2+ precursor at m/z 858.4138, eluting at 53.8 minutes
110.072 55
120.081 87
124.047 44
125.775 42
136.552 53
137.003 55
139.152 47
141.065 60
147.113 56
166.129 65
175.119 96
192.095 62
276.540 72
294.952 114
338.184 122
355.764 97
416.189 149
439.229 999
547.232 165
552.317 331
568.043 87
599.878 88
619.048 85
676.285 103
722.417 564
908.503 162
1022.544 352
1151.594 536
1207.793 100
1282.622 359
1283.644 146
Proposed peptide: FGTGAMENWGLITYR
P(correct): 0.99
Could also be: none found
Chemical formula: C78H114N20O22S | Calculated monoisotopic mass: 1714.8137 Da | Protein: Glutamyl aminopeptidase (ENPEP, Q07075) | Location: 354-368 | Organism: Homo sapiens | Measured neutral mass: 1714.813 Da
Ion assignments:
110.072 55 ?
120.081 87 imm(F)
124.047 44 ?
125.775 42 ?
136.552 53 ?
137.003 55 ?
139.152 47 ?
141.065 60 ?
147.113 56 ?
166.129 65 ?
175.119 96 y1
192.095 62 ?
276.540 72 ?
294.952 114 ?
338.184 122 y2
355.764 97 ?
416.189 149 b5-H2O
439.229 999 y3
547.232 165 b6-H2O
552.317 331 y4
568.043 87 ?
599.878 88 ?
619.048 85 ?
676.285 103 b7-H2O
722.417 564 y6
908.503 162 y7
1022.544 352 y8
1151.594 536 y9
1207.793 100 ?
1282.622 359 y10
1283.644 146 ?

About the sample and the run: Sample source (organism): Homo sapiens. How were the ions fragmented? By HCD.